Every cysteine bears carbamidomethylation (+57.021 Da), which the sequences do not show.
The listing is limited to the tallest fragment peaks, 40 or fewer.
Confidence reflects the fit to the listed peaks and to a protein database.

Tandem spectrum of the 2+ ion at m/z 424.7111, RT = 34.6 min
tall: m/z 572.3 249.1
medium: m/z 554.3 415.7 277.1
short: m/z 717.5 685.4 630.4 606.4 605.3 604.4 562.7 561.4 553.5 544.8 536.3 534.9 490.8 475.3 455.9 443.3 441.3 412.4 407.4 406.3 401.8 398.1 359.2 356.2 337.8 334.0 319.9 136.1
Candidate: YIESHSI (99%)
Mods: none
Formula: C38H57N9O13
Precursor error: +0.1 ppm
Matched intensity: 84%
Source protein: D-alanine aminotransferase (dat, P63511)
Protein positions: 276-282
Neutral mass: 847.408 Da
Residues whose order the peaks leave open: S4-H5, S6-I7
Annotation: 443.3 y4, 572.3 y5, 685.4 y6, 277.1 b2, 406.3 b3, 630.4 b5, 554.3 y5-H2O, 249.1 a2, 415.7 parent-H2O++, 407.4 b3 M+1

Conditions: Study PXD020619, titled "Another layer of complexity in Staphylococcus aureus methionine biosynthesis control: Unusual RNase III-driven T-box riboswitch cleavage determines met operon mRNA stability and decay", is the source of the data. The sample derives from Staphylococcus aureus subsp. aureus str. Newman. Digestion protease: trypsin. The fragments were produced by CID. Expect fragment mass errors of up to 0.5 m/z.